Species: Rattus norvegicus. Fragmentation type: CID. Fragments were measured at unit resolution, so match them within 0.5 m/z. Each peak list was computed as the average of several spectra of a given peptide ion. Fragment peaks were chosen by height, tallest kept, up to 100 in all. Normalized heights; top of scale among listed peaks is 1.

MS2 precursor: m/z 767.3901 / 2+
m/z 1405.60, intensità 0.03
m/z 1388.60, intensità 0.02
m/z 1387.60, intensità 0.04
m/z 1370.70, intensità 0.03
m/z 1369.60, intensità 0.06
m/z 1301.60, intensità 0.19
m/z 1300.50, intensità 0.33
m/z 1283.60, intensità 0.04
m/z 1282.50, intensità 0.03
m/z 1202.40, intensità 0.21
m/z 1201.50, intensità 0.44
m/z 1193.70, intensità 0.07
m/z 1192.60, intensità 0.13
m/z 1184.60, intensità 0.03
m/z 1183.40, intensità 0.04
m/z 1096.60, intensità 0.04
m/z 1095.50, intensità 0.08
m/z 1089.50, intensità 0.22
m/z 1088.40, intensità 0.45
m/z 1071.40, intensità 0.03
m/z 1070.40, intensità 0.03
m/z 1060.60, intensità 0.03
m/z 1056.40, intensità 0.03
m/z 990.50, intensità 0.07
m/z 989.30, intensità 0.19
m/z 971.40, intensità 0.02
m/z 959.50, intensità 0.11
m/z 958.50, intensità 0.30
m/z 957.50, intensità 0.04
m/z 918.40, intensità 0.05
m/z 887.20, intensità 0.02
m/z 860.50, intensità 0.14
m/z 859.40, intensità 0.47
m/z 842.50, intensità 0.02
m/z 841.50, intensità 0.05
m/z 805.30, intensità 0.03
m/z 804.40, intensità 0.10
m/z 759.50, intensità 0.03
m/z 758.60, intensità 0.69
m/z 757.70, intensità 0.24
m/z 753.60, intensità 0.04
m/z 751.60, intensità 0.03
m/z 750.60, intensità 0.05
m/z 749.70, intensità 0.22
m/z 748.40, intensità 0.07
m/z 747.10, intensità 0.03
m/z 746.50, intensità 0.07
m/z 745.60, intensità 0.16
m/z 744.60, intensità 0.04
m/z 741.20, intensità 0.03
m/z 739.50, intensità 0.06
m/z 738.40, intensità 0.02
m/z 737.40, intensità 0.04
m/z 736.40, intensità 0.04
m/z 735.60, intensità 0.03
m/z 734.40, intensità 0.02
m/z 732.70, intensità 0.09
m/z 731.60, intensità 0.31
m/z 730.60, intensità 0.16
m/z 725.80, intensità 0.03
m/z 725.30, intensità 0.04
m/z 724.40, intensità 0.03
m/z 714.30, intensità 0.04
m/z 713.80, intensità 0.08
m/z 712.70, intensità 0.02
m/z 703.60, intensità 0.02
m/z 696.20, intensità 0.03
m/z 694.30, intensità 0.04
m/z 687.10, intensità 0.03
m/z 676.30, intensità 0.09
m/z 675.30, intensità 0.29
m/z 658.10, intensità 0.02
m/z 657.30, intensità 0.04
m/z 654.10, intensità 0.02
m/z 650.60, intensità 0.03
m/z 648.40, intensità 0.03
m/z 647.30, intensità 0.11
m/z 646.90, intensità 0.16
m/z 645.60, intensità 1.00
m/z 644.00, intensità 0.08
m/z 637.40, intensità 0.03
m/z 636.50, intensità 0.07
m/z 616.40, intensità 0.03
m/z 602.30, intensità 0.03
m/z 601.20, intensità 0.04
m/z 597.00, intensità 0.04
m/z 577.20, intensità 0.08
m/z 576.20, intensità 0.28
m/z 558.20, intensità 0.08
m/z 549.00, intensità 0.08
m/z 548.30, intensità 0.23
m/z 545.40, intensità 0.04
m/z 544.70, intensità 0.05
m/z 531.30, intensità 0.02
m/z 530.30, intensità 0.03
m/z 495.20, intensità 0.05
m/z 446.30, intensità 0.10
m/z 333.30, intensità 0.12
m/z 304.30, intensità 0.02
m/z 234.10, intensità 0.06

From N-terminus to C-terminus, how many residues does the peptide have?
It contains 14 residues.

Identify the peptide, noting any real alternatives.
C(pyrocam)TPPHVENAVIVSK (0.99)

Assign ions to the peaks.
- y2, 234.10
- y3, 333.30
- y4, 446.30
- y5, 545.40
- y6, 616.40
- y8, 859.40
- y9, 958.50
- y10, 1095.50
- y11, 1192.60
- y12^2+, 645.60
- b5, 576.20
- b6, 675.30
- b7, 804.40
- b8, 918.40
- b9, 989.30
- b10, 1088.40
- b11, 1201.50
- b12, 1300.50
- b13, 1387.60
- y8-H2O, 841.50
- b5-H2O, 558.20
- b6-H2O, 657.30
- b9-H2O, 971.40
- b10-H2O, 1070.40
- b11-H2O, 1183.40
- b12-H2O, 1282.50
- b12-NH3, 1283.60
- b13-H2O, 1369.60
- a6, 647.30
- y10^2+ or a5, 548.30
- precursor-H2O^2+, 758.60
- b5 13C, 577.20
- b6 13C, 676.30
- b7 13C, 805.30
- y8 13C, 860.50
- y9 13C, 959.50
- b10 13C, 1089.50
- y10 13C, 1096.60
- y11 13C, 1193.70
- b11 13C, 1202.40
- b12 13C, 1301.60
- b13 13C, 1388.60

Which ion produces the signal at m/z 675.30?
m/z 675.30 is b6: the first 6 residues (CTPPHV), charge 1+.

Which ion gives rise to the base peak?
m/z 645.60 corresponds to y12^2+, i.e. the last 12 residues (PPHVENAVIVSK), charge 2+.

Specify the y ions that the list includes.
y2, y3, y4, y5, y6, y8, y9, y10, y11 and y12.

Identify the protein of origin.
Complement component receptor 1-like protein (Cr1l, Q63135), residues 233 to 246.